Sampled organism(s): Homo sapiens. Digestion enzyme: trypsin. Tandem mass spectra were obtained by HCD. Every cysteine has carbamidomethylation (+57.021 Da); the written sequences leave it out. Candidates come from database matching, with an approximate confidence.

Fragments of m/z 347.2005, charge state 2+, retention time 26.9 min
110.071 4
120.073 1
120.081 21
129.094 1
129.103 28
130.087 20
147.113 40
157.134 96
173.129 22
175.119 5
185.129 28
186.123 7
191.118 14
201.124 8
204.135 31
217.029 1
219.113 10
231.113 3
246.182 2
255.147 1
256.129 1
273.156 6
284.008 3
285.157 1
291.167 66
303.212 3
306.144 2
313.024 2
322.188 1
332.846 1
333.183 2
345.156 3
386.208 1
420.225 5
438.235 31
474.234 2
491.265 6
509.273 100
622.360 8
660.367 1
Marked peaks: 120.081 imm F, 129.103 y1-H2O, 130.087 y1-NH3, 147.113 y1, 157.134 a2, 185.129 b2, 186.123 y2-H2O, 191.118 int AF-CO, 204.135 y2, 219.113 int AF, 273.156 y3-H2O, 291.167 y3, 306.144 int AFS, 420.225 y4-H2O, 438.235 y4, 491.265 y5-H2O, 509.273 y5, 622.360 y6
Candidates, best first:
* ALAFSGK: 99%
Elemental formula: C32H52N8O9 | Precursor mass error: +1.0 ppm | Bond coverage: 6 of 6 | Protein match: DDB1- and CUL4-associated factor 12-like protein 2 (DCAF12L2, Q5VW00) | Residues: 267-273 | Protein's organism: Homo sapiens | Residues whose order the peaks leave open: none